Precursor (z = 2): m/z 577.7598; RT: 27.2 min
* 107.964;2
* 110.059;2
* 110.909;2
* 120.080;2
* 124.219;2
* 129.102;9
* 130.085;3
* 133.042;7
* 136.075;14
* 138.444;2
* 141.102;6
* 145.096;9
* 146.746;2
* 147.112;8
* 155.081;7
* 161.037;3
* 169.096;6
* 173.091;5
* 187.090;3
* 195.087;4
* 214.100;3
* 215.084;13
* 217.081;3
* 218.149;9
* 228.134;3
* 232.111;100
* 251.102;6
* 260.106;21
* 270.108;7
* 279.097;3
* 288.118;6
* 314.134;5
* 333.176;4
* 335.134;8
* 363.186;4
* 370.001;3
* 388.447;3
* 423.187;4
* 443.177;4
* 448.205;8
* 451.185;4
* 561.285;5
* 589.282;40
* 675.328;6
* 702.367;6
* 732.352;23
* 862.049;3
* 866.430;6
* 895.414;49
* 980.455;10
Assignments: y_1 = 147.11; y_2 = 218.15; y_3 = 333.18; y_4 = 448.21; y_5 = 561.29; y_6 = 675.33; y_7 = 732.35; y_8 = 895.41; b_2 = 260.11; y_1-H2O = 129.10; y_1-NH3 = 130.09; a_1 = 133.04; a_2 = 232.11; int. NI = 228.13; int. YGN = 335.13; imm Y = 136.08
Shortlist:
- C[+57.0215]VYGNIDDAK (99%)
Bond coverage: 8 of 9
Protein: Phosphoesterase (Fjoh_4666, A5FAU9)
Location: 65-74
Organism: Flavobacterium johnsoniae
Order not shown by the fragments: C1-V2
Another precursor seems to contribute: ATDYIPESEK, charge 2, m/z 576.77; its peaks: b_2 = 173.09; b_3 = 288.12; y_3 = 363.19; b_4 = 451.19; y_5 = 589.28; y_6 = 702.37; y_8 = 980.46

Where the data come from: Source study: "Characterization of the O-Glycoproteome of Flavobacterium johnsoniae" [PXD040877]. The sample was sourced from Flavobacterium johnsoniae UW101. The sample: strain: UW101; extract: SDS-PAGE gel bands, trypsin digest. Protein digestion was performed with trypsin. Analysis was carried out on Orbitrap Fusion Lumos.